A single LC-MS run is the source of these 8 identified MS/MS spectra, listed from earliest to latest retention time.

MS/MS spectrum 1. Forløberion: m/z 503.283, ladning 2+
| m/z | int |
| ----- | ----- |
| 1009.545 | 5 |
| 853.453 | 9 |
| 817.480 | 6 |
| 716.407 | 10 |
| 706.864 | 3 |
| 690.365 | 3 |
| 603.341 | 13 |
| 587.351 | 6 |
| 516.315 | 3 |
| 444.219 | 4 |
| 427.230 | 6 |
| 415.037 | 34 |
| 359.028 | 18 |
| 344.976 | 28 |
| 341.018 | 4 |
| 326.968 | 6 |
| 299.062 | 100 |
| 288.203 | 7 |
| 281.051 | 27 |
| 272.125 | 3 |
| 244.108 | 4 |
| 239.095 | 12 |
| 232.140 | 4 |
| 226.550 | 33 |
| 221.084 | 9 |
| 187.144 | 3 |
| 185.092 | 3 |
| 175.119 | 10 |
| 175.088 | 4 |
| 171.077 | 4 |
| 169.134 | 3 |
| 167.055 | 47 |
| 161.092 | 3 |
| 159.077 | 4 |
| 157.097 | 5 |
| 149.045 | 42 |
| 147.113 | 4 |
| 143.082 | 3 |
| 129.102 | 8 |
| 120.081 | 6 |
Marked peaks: y1 at 175.119 | y4 at 516.315 | y7 at 817.480 | b6 at 603.341 | b2-H2O at 171.077 | b3-H2O at 272.125 | a2 at 161.092
Possible sequences:
1. STTISLVER [90%]

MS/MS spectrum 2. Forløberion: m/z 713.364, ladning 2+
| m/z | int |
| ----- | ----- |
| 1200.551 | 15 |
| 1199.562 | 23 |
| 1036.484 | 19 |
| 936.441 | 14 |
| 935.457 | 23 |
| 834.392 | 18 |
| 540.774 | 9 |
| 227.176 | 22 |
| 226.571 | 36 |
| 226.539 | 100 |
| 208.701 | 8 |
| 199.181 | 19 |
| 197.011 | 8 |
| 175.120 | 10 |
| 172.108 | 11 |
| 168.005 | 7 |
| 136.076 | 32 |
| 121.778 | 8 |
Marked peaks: y1 at 175.120 | y8 at 834.392 | y9 at 935.457 | y10 at 1036.484 | y11 at 1199.562 | b2 at 227.176 | a2 at 199.181 | imm. Y at 136.076
Possible sequences:
1. LLYTTGDTESAVR [90%]

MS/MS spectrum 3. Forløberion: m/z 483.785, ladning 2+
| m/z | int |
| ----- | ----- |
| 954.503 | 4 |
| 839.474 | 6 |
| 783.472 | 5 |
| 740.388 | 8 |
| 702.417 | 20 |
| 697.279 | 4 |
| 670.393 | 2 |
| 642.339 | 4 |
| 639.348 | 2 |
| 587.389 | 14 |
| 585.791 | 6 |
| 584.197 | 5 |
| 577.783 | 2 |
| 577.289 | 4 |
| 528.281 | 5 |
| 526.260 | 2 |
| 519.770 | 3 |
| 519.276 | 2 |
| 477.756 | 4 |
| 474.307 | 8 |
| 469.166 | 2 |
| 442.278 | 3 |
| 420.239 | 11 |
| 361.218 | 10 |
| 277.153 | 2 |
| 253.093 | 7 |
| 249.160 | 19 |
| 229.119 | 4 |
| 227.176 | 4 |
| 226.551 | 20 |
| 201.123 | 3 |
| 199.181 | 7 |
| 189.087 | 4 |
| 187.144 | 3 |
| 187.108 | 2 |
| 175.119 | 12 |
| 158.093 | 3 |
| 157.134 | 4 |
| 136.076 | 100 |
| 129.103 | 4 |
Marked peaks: y1 at 175.119 | y4 at 526.260 | y5 at 639.348 | y6 at 740.388 | b2 at 227.176 | y1-NH3 at 158.093 | a2 at 199.181 | imm. Y at 136.076
Possible sequences:
1. LLTLTYSR [95%]

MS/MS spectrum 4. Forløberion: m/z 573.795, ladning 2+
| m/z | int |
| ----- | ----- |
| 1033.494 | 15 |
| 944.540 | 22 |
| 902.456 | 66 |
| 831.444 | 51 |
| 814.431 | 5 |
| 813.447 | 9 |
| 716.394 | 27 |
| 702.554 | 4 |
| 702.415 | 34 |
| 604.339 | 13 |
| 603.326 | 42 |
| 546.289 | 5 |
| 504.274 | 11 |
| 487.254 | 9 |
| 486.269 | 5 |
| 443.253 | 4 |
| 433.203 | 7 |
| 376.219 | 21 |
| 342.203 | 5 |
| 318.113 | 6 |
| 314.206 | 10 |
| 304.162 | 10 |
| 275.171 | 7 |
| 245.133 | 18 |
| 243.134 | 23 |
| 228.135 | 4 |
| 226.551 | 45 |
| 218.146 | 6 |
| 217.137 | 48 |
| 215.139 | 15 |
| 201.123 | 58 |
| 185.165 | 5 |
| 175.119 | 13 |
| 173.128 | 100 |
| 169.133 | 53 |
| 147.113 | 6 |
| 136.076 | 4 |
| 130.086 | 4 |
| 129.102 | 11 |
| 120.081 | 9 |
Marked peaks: y1 at 175.119 | y2 at 304.162 | y3 at 433.203 | y4 at 546.289 | y6 at 716.394 | y8 at 902.456 | y9 at 1033.494 | b2 at 245.133 | a2 at 217.137 | internal-MAD at 318.113
Possible sequences:
1. LMADLGIEER [99%]

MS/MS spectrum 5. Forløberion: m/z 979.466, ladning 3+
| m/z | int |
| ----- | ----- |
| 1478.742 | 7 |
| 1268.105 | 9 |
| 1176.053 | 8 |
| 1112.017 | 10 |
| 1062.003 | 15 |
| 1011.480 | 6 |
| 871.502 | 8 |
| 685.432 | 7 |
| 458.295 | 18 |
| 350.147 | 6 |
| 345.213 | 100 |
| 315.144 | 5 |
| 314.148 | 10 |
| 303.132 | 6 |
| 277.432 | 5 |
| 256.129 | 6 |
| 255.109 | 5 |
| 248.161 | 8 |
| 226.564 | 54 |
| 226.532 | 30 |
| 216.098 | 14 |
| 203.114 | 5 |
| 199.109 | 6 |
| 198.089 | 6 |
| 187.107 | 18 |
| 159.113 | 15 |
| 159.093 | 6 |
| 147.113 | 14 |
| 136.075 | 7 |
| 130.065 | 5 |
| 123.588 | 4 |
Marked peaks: y1 at 147.113 | y2 at 248.161 | y3 at 345.213 | y4 at 458.295 | y6 at 685.432 | y7 at 871.502 | y12 at 1478.742 | y17++ at 1011.480 | y18++ at 1062.003 | y22++ at 1268.105 | b2 at 187.107 | b3-H2O at 256.129 | a2 at 159.113 | internal-SQ-H2O at 198.089 | internal-PT at 199.109 | internal-SQ at 216.098 | internal-SSQ at 303.132 | internal-QGQ at 314.148 | internal-WQ at 315.144 | imm. Y at 136.075 | imm. W at 159.093
Possible sequences:
1. VSSQGQQVTGYGHEDTNNYWQVIPTK [90%]

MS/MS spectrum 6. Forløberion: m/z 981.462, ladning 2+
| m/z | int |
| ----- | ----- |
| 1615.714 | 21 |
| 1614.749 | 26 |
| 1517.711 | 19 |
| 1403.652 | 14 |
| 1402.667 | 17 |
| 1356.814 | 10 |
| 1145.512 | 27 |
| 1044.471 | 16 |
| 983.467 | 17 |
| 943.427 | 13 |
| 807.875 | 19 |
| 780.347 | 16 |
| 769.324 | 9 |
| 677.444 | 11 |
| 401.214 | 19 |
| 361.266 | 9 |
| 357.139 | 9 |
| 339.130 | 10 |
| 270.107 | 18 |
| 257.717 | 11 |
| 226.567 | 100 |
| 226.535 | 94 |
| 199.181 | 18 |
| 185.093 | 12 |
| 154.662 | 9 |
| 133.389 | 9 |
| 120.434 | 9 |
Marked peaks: y3 at 401.214 | y6 at 780.347 | y7 at 943.427 | y8 at 1044.471 | y9 at 1145.512 | y12 at 1402.667 | y13 at 1517.711 | y14 at 1614.749 | y14++ at 807.875
Possible sequences:
1. FSLPDGSLTTYDTYPER [90%]

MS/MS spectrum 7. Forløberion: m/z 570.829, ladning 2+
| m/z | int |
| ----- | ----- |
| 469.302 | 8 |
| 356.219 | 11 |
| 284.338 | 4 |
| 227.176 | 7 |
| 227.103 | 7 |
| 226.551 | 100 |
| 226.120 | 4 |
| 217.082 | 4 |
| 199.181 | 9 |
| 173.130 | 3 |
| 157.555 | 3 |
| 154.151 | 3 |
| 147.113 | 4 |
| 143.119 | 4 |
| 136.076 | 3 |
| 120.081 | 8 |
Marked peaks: b2 at 227.176 | b3 at 356.219 | b4 at 469.302 | y2-H2O at 226.120 | y2-NH3 at 227.103 | a2 at 199.181
Possible sequences:
1. LIELIVSEQP [90%]

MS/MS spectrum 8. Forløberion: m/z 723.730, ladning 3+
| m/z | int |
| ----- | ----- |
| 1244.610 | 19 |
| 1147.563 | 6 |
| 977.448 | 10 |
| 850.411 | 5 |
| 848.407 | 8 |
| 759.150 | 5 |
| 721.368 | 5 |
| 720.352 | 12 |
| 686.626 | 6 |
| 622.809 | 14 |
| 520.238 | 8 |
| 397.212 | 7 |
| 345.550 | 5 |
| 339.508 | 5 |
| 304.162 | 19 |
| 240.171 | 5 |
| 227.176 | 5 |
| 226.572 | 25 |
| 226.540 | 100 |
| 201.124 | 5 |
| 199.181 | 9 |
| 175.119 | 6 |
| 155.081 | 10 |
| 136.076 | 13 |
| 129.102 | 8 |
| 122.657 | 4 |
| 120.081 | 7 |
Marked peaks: y1 at 175.119 | y2 at 304.162 | y4 at 520.238 | y6 at 720.352 | y7 at 848.407 | y8 at 977.448 | y10 at 1147.563 | y11 at 1244.610 | y11++ at 622.809 | b2 at 227.176 | a2 at 199.181
Possible sequences:
1. LLSSVLGAALPGLEQSITDER [90%]

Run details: Taxonomy: Fomitopsis pinicola. Proteins were subjected to digestion with trypsin. What were the spectra measured on? Orbitrap Exploris 480.